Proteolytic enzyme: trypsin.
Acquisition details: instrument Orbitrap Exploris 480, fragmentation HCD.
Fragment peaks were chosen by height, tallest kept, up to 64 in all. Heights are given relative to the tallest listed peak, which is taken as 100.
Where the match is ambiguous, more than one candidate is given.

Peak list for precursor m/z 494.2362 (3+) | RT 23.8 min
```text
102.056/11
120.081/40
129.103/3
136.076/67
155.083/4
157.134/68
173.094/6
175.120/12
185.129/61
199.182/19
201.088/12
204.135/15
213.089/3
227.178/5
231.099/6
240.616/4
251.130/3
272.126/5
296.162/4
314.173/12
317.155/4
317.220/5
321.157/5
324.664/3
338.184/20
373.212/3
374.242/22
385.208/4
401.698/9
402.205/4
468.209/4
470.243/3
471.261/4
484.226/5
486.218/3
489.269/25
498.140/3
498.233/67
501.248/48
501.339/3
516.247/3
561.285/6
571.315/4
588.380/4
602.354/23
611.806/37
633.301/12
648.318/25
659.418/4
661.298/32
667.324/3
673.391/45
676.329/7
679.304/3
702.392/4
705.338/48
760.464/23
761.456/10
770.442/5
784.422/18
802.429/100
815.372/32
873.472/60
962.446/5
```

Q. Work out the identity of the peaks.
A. 102.056 = a1, 120.081 = imm. F, 136.076 = imm. Y, 155.083 = internal PG, 175.120 = y1, 231.099 = a2, 251.130 = y3²⁺, 321.157 = y2-NH3, 324.664 = y4²⁺, 338.184 = y2, 401.698 = y6²⁺, 484.226 = y3-NH3, 498.233 = b4-H2O, 501.248 = y3, 516.247 = b4, 561.285 = y8²⁺, 611.806 = y9²⁺, 648.318 = y4, 661.298 = b5-H2O, 667.324 = y10-H2O²⁺, 676.329 = y10²⁺, 679.304 = b5, 705.338 = y5, 815.372 = b7-H2O, 962.446 = b8-H2O

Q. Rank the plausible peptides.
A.
1. EETRYPGFYYR, 99%
Probable co-eluting peptide: LAEALDGLGK/2 at m/z 493.78, with 185.129 = b2, 204.135 = y2, 314.173 = b3, 317.220 = y3, 374.242 = y4, 385.208 = b4, 489.269 = y5, 602.354 = y6, 673.391 = y7, 802.429 = y8, 873.472 = y9